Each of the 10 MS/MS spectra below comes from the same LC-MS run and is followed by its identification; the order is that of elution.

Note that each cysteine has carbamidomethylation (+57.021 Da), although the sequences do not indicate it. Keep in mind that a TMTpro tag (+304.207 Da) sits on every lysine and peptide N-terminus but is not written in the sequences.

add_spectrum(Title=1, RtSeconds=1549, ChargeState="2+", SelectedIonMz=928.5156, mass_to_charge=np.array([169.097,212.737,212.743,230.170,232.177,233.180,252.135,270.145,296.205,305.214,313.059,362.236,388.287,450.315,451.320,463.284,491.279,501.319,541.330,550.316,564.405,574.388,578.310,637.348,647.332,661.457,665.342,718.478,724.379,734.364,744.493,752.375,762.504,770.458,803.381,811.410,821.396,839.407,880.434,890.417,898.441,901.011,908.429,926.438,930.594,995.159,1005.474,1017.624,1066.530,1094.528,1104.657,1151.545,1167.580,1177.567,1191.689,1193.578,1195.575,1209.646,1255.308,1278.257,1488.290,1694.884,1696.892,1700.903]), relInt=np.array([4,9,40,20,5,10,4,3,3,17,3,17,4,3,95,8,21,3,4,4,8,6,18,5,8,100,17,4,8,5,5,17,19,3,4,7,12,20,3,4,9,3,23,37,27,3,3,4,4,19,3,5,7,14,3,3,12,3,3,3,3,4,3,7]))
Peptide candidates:
1. GESSSSSPATPIK (99%)
Precursor neutral mass: 1855.017 Da; Order not fixed by the main ion series: P8-A9
Fragment annotation:
169.097,internal-PA
252.135,internal-PAT-H2O
270.145,internal-PAT
305.214,tag ion
362.236,b1
451.320,y1
463.284,a2
491.279,b2
550.316,a3
564.405,y2
578.310,b3
637.348,a4
647.332,b4-H2O
661.457,y3
665.342,b4
724.379,a5
734.364,b5-H2O
744.493,y4-H2O
752.375,b5
762.504,y4
811.410,a6
821.396,b6-H2O
839.407,b6
898.441,a7
908.429,b7-H2O
926.438,b7
930.594,y6
1005.474,b8-H2O
1017.624,y7
1066.530,a9
1094.528,b9
1104.657,y8
1167.580,a10
1177.567,b10-H2O
1191.689,y9
1195.575,b10

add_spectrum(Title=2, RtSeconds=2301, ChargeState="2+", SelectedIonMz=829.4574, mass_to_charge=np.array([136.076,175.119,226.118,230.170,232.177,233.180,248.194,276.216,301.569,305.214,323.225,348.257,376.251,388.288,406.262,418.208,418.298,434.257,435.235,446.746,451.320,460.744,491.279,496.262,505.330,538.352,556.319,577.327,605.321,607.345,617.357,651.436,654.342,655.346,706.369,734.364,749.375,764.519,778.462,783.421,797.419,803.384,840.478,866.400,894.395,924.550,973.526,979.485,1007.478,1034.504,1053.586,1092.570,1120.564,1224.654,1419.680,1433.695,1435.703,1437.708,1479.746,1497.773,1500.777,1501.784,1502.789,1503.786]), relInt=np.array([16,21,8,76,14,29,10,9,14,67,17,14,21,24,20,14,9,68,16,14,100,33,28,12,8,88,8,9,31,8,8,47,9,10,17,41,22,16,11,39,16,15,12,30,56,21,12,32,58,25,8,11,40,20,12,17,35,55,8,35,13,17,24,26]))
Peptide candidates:
1. EGNECLLSK (99%)
From protein: Dual E2 ubiquitin-conjugating enzyme/E3 ubiquitin-protein ligase BIRC6 (Birc6, A0A0G2JZ53); Precursor neutral mass: 1656.900 Da; Order not fixed by the main ion series: none
Fragment annotation:
305.214,tag ion
406.262,a1
434.257,b1
451.320,y1
491.279,b2
538.352,y2
577.327,a3
605.321,b3
651.436,y3
706.369,a4
734.364,b4
764.519,y4
866.400,a5
894.395,b5
924.550,y5
979.485,a6
1007.478,b6
1053.586,y6
1092.570,a7
1120.564,b7
1224.654,y8

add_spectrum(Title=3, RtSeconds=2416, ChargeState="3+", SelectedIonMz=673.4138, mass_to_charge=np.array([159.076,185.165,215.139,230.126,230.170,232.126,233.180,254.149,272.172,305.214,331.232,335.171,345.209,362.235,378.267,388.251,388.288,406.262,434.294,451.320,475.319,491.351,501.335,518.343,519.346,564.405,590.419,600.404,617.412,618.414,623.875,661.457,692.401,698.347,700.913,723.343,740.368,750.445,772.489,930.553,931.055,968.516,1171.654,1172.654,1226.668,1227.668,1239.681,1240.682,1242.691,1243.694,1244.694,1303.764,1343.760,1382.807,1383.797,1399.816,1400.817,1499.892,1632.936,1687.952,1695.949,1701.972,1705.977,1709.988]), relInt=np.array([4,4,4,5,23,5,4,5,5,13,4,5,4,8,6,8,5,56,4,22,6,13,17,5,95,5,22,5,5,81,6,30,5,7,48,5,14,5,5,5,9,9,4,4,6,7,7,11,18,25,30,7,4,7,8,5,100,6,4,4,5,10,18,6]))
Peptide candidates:
1. TLVPGPTGSSRPLK (99%)
From protein: Peptidyl-prolyl cis-trans isomerase FKBP8 (Fkbp8, Q3B7U9); Precursor neutral mass: 2017.220 Da; Order not fixed by the main ion series: P6-R11
Fragment annotation:
159.076,internal-TG
254.149,internal-VPG
305.214,tag ion
331.232,y3 2+
378.267,a1
406.262,b1
434.294,y1-NH3
451.320,y1
491.351,a2
501.335,b2-H2O
519.346,b2
564.405,y2
590.419,a3
600.404,b3-H2O
618.414,b3
623.875,y9 2+
661.457,y3
692.401,y11-NH3 2+
700.913,y11 2+
750.445,y12 2+
772.489,b5
1303.764,y10
1382.807,y11-H2O
1383.797,y11-NH3
1400.817,y11
1499.892,y12

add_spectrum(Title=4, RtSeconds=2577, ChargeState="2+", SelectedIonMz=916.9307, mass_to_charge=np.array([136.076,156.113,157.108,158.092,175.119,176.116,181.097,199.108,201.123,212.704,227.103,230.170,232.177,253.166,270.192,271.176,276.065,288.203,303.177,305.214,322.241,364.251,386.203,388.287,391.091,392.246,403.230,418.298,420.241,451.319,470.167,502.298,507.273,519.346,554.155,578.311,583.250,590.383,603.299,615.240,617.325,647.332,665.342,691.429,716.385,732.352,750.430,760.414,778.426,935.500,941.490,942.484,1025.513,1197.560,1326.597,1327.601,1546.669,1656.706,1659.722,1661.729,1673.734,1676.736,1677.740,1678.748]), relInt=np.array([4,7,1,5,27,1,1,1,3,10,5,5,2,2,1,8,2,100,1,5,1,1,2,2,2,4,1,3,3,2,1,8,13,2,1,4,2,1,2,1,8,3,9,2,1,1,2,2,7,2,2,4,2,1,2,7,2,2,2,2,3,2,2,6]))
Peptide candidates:
1. SDASLYCDDVDIR (90%)
From protein: Ras-specific guanine nucleotide-releasing factor 1 (Rasgrf1, P28818); Precursor neutral mass: 1831.847 Da; Order not fixed by the main ion series: none
Fragment annotation:
136.076,immonium Y
157.108,y1-H2O
158.092,y1-NH3
175.119,y1
201.123,internal-SL
270.192,y2-H2O
271.176,y2-NH3
276.065,internal-CD
288.203,y2
305.214,tag ion
364.251,a1
386.203,y3-NH3
391.091,internal-CDD
392.246,b1
403.230,y3
502.298,y4
507.273,b2
554.155,internal-YCDD
578.311,b3
617.325,y5
647.332,b4-H2O
665.342,b4
732.352,y6
750.430,a5
760.414,b5-H2O
778.426,b5
941.490,b6
1326.597,y11

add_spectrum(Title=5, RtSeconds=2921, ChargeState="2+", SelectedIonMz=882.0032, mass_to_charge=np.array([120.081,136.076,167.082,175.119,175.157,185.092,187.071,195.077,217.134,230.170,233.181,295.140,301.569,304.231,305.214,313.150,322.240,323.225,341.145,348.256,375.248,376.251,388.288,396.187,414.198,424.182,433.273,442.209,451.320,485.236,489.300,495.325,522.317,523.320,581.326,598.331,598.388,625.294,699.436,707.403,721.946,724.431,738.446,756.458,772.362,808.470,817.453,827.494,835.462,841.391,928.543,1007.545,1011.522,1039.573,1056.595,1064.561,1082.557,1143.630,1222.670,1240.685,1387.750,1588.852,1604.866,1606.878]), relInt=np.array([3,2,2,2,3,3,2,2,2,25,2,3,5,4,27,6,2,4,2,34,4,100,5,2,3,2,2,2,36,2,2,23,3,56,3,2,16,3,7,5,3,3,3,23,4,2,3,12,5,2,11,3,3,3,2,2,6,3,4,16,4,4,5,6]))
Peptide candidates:
1. AFPSQTAGTFK (99%)
From protein: BAR/IMD domain-containing adapter protein 2 (Baiap2, Q6GMN2); Precursor neutral mass: 1761.992 Da; Order not fixed by the main ion series: none
Fragment annotation:
120.081,immonium F
167.082,internal-PS-H2O
185.092,internal-PS
295.140,internal-PSQ-H2O
305.214,tag ion
313.150,internal-PSQ
348.256,a1
376.251,b1
414.198,internal-PSQT
451.320,y1
485.236,internal-PSQTA
495.325,a2
523.320,b2
598.388,y2
699.436,y3
707.403,b4
738.446,y4-H2O
756.458,y4
817.453,b5-H2O
827.494,y5
835.462,b5
928.543,y6
1007.545,b7
1039.573,y7-NH3
1056.595,y7
1064.561,b8
1143.630,y8
1222.670,y9-H2O
1240.685,y9
1387.750,y10

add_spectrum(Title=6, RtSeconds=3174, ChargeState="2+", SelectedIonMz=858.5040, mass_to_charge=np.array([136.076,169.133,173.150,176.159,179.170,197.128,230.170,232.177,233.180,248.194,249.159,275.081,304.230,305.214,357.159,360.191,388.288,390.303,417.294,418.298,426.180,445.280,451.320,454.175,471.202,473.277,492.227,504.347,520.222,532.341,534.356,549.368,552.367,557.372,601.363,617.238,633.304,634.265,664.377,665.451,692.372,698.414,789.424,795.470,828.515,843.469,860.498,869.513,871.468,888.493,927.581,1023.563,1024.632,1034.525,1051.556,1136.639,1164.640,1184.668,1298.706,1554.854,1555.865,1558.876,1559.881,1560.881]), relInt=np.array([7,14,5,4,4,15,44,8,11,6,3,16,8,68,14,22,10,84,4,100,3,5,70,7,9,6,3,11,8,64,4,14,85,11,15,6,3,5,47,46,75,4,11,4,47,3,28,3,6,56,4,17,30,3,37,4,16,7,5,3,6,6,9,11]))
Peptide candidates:
1. INCPVYITK (99%)
From protein: Dihydropyrimidinase-related protein 1 (Crmp1, Q62950); Precursor neutral mass: 1714.993 Da; Order not fixed by the main ion series: none
Fragment annotation:
136.076,immonium Y
169.133,internal-PV-CO
197.128,internal-PV
275.081,internal-NC
305.214,tag ion
357.159,internal-CPV
360.191,internal-PVY
390.303,a1
418.298,b1
451.320,y1
471.202,internal-NCPV
473.277,internal-PVYI
504.347,a2
520.222,internal-CPVY
532.341,b2
534.356,y2-H2O
552.367,y2
664.377,a3
665.451,y3
692.372,b3
789.424,b4
828.515,y4
860.498,a5
871.468,b5-NH3
888.493,b5
927.581,y5
1023.563,a6
1024.632,y6
1034.525,b6-NH3
1051.556,b6
1136.639,a7
1164.640,b7
1184.668,y7
1298.706,y8

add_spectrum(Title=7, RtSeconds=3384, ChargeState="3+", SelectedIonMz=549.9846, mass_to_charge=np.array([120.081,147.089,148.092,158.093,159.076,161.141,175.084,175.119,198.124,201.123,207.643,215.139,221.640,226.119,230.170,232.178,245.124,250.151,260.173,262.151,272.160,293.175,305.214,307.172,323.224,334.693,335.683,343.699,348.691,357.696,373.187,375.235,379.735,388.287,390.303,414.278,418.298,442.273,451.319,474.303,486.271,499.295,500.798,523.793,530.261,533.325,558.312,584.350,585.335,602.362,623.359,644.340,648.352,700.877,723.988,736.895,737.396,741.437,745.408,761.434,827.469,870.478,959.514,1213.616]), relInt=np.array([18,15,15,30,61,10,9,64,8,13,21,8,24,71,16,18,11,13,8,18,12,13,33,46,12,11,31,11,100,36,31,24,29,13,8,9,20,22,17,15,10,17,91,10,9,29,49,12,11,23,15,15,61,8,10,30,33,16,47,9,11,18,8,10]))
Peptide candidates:
1. IDDLERQVLSR (99%)
From protein: Neuronal pentraxin-1 (Nptx1, P47971); Precursor neutral mass: 1646.932 Da; Order not fixed by the main ion series: none
Fragment annotation:
158.093,y1-NH3
175.119,y1
245.124,y2-NH3
262.151,y2
293.175,y5-NH3 2+
305.214,tag ion
375.235,y3
379.735,y6 2+
390.303,a1
418.298,b1
474.303,y4
500.798,y8 2+
523.793,b6 2+
533.325,b2
558.312,y9 2+
584.350,y5-H2O
585.335,y5-NH3
602.362,y5
648.352,b3
741.437,y6-NH3
761.434,b4
870.478,y7-NH3
1213.616,y10-NH3

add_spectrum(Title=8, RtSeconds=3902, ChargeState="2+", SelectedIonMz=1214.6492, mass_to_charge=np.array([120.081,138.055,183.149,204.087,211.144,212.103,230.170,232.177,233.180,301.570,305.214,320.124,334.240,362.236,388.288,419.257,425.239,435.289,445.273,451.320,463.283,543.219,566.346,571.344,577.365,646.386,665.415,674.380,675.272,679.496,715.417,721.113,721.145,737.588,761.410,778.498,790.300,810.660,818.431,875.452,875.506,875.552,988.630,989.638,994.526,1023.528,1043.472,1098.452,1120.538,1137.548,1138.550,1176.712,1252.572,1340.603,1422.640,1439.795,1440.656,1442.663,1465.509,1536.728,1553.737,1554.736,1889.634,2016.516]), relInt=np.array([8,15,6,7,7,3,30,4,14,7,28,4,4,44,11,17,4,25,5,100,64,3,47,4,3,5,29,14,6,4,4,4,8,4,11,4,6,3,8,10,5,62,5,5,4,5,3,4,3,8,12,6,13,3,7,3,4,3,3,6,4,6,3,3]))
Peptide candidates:
1. GTPNSGGFDDSTLPLVDK (99%)
Precursor neutral mass: 2427.284 Da; Order not fixed by the main ion series: P3-N4, F8-D9, S11-T12
Fragment annotation:
120.081,immonium F
183.149,internal-LP-CO
211.144,internal-LP
212.103,internal-PN
305.214,tag ion
320.124,internal-GFD
334.240,a1
362.236,b1
425.239,internal-PLVD
435.289,a2
445.273,b2-H2O
451.320,y1
463.283,b2
566.346,y2
646.386,a4
665.415,y3
674.380,b4
761.410,b5
778.498,y4
818.431,b6
875.452,b7
875.552,y5
988.630,y6
989.638,y6 M+1
1137.548,b9
1138.550,b9 M+1
1176.712,y8
1252.572,b10
1422.640,b12-H2O
1440.656,b12
1553.737,b13
1554.736,b13 M+1

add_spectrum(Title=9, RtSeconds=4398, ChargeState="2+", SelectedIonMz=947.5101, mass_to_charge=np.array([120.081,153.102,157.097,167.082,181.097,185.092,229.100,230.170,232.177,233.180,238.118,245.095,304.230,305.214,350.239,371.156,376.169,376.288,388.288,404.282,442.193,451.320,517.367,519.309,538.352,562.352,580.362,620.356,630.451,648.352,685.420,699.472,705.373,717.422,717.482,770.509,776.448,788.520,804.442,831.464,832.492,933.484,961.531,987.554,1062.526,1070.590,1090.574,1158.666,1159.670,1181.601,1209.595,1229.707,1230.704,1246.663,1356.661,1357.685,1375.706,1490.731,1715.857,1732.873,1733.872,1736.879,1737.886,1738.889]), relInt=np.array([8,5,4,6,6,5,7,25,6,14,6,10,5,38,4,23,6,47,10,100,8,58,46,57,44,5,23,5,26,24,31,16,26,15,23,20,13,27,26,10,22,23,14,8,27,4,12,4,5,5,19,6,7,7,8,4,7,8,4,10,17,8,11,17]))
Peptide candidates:
1. VDEGVEEFFSK (99%)
Precursor neutral mass: 1893.006 Da; Order not fixed by the main ion series: none
Fragment annotation:
120.081,immonium F
157.097,internal-GV
305.214,tag ion
376.288,a1
404.282,b1
451.320,y1
519.309,b2
538.352,y2
620.356,a3
648.352,b3
685.420,y3
705.373,b4
776.448,a5
804.442,b5
832.492,y4
933.484,b6
961.531,y5
1062.526,b7
1090.574,y6
1181.601,a8
1209.595,b8
1246.663,y8
1356.661,b9
1357.685,y9-H2O
1375.706,y9
1490.731,y10

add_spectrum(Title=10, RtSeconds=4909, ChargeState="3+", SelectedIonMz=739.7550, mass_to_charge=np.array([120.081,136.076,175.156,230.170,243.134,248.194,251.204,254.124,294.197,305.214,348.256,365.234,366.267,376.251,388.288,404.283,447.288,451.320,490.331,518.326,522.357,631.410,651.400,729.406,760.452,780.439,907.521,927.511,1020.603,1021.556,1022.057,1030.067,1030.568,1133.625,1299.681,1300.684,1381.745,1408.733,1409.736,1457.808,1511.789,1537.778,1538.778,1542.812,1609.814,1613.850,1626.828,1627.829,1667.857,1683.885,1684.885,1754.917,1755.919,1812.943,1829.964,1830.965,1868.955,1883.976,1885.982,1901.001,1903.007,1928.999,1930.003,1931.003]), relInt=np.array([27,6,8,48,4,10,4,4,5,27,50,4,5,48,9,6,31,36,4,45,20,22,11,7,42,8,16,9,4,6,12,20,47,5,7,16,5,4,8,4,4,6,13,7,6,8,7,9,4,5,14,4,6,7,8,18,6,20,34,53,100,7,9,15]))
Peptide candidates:
1. AAALEFLNRFEEAK (99%)
From protein: Stress-induced-phosphoprotein 1 (Stip1, O35814); Precursor neutral mass: 2216.243 Da; Order not fixed by the main ion series: N8-R9
Fragment annotation:
120.081,immonium F
305.214,tag ion
348.256,a1
376.251,b1
447.288,b2
451.320,y1
490.331,a3
518.326,b3
522.357,y2
631.410,b4
651.400,y3
729.406,y9 2+
760.452,b5
780.439,y4
907.521,b6
927.511,y5
1020.603,b7
1457.808,y9

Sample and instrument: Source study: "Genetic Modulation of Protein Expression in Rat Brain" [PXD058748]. Source organism: Rattus norvegicus. Experimental condition: material: whole brain. Peptides were generated by digestion with trypsin. Instrument = Orbitrap Fusion; fragmentation = HCD.